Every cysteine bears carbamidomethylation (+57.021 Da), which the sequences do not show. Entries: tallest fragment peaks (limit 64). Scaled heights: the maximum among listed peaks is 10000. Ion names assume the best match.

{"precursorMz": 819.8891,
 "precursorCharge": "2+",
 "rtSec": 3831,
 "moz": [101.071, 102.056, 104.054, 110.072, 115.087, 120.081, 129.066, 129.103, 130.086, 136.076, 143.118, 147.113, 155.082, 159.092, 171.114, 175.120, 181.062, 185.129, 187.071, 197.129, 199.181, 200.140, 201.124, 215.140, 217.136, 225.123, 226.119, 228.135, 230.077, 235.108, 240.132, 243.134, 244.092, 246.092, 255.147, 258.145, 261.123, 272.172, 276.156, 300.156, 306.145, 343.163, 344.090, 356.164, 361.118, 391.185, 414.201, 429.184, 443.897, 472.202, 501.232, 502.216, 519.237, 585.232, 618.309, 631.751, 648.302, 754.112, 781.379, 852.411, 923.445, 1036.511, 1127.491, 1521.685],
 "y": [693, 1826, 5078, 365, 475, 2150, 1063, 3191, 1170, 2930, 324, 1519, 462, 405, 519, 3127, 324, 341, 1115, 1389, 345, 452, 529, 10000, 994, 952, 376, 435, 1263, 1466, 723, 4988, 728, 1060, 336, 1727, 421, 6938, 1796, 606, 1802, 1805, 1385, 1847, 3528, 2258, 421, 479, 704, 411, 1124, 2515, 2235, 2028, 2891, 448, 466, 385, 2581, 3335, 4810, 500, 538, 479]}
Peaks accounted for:
101.071 immonium Q
102.056 a1+
104.054 immonium M
129.103 y1-H2O+
130.086 y1-NH3+
136.076 immonium Y
147.113 y1+
185.129 internal IA
200.140 internal VQ-CO
215.140 a2+
225.123 b2-H2O+
228.135 internal VQ
230.077 internal ND
235.108 internal AY
243.134 b2+
244.092 internal QD
246.092 internal MN
258.145 y2-H2O+
276.156 y2+
300.156 internal DIA
306.145 internal AAY
343.163 internal NDI
356.164 b3-H2O+
361.118 internal MND
391.185 y3+
414.201 internal NDIA
472.202 internal VQDE
501.232 y4-H2O+
502.216 y4-NH3+
519.237 y4+
585.232 b5-H2O+
618.309 y5+
781.379 y6+
852.411 y7+
923.445 y8+
Best hit: ELMNDIAAYVQDEK
Est. probability: 99%
PTMs: none
Formula: C70H111N17O26S
Explained intensity: 73%
Cleavages seen: 9 of 13
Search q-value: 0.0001
From protein: Transposase IS4-like domain-containing protein (HMPREF9195_00039, A0AA87TFX9)
Position in protein: 218-231
Stretches of unproven order: E1-L2, M3-I6

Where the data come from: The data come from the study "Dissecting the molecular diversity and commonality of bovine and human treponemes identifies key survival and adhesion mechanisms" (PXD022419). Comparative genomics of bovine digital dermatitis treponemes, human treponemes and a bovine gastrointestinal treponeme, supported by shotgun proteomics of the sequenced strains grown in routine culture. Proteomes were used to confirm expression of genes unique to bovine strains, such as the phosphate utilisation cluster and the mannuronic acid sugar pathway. Sample conditions: material: cell pellet. Protease: trypsin. Analysis was carried out on Q Exactive.